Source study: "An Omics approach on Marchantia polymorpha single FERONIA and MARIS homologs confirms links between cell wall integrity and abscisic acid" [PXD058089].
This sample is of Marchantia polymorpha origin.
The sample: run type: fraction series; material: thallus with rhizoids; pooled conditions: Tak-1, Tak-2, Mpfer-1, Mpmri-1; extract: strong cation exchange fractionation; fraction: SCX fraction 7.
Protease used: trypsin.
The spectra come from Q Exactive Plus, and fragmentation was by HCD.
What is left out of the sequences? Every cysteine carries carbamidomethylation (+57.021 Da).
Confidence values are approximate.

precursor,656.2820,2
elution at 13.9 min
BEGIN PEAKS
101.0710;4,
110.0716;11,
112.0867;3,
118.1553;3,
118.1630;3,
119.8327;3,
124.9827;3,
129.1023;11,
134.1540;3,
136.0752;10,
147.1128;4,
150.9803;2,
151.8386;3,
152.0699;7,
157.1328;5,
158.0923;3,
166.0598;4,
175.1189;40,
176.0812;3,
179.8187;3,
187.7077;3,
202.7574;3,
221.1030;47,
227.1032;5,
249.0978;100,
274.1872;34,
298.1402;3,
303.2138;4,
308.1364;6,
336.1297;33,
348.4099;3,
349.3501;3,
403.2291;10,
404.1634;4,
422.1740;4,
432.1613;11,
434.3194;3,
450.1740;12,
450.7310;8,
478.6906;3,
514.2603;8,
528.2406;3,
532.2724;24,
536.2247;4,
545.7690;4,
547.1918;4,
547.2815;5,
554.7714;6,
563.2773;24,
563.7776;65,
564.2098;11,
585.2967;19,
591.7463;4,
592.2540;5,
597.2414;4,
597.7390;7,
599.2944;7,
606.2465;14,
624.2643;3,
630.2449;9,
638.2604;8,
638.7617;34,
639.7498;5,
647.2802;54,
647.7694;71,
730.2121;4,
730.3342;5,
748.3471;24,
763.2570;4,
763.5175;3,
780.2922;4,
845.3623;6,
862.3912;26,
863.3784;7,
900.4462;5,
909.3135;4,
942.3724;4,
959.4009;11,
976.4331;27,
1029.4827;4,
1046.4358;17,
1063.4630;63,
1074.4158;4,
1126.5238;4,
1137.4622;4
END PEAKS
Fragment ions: 175.1189: y1; 274.1872: y2; 403.2291: y3; 532.2724: y4; 748.3471: y6; 862.3912: y7; 976.4331: y8; 1063.4630: y9; 249.0978: b2; 336.1297: b3; 450.1740: b4; 564.2098: b5; 780.2922: b7; 158.0923: y1-NH3; 514.2603: y4-H2O; 730.3342: y6-H2O; 845.3623: y7-NH3; 959.4009: y8-NH3; 1046.4358: y9-NH3; 592.2540: y10-NH3++; 432.1613: b4-H2O; 547.1918: b5-NH3; 763.2570: b7-NH3; 221.1030: a2; 308.1364: a3; 536.2247: a5; 647.2802: prec-H2O++; 647.7694: prec-NH3++; 101.0710: imm(Q); 110.0716: imm(H); 112.0867: imm(R-NH3)
Top hit: (pyro)-QHSNNTDEEVR, very high
PTMs: cyclisation to pyroglutamate on the N-terminus | Molecular formula: C51H78N18O23 | Monoisotopic mass: 1310.5487 Da | Mass error: +0.6 ppm | From protein: Uncharacterized protein (AXG93_4697s1190, A0A176VQA4) | Location: 54-64